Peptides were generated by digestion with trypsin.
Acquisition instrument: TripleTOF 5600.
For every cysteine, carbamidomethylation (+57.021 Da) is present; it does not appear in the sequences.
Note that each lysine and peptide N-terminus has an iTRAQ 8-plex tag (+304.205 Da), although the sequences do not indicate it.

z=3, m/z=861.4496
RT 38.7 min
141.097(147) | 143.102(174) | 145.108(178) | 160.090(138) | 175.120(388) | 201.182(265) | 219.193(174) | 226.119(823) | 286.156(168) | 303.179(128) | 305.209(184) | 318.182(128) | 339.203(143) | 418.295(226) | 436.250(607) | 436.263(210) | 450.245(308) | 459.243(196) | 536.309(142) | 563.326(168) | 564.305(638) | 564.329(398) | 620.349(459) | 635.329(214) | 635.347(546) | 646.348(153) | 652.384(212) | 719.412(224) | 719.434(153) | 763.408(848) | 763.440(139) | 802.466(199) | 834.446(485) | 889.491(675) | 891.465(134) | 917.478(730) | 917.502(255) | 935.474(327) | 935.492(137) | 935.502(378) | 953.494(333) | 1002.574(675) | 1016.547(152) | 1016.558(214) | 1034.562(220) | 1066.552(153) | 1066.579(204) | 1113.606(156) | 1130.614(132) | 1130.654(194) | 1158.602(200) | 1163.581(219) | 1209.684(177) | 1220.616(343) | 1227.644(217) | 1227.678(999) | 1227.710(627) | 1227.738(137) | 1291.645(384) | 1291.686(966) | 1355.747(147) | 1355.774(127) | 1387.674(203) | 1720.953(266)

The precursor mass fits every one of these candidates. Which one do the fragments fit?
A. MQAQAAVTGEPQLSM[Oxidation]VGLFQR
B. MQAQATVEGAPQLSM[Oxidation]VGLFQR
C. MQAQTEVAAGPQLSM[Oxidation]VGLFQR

Chosen: B (MQAQATVEGAPQLSM[Oxidation]VGLFQR).

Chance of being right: 99%
Labelled peaks:
y1 +R	175.120
y2 +Q	303.179
y3 +F	450.245
y4 +L	563.326
y5 +G	620.349
y6 +V	719.412
y8 +SM[Oxidation]	953.494
y9 +L	1066.579
y11 +PQ	1291.686
y11^2	646.348
b1 +M	436.250
b2 +Q	564.305
b3 +A	635.347
b4 +Q	763.408
b5 +A	834.446
b6 +T	935.492
b7 +V	1034.562
b8 +E	1163.581
b9 +G	1220.616
b10 +A	1291.645
y2-NH3	286.156
y8-CH4SO	889.491
y8-H2O	935.474
y9-CH4SO	1002.574
y11-CH4SO	1227.678
y13-CH4SO	1355.747
b6-H2O	917.478
b7-H2O	1016.547
a2	536.309
internal PQ	226.119
internal GLF	318.182
internal PQL	339.203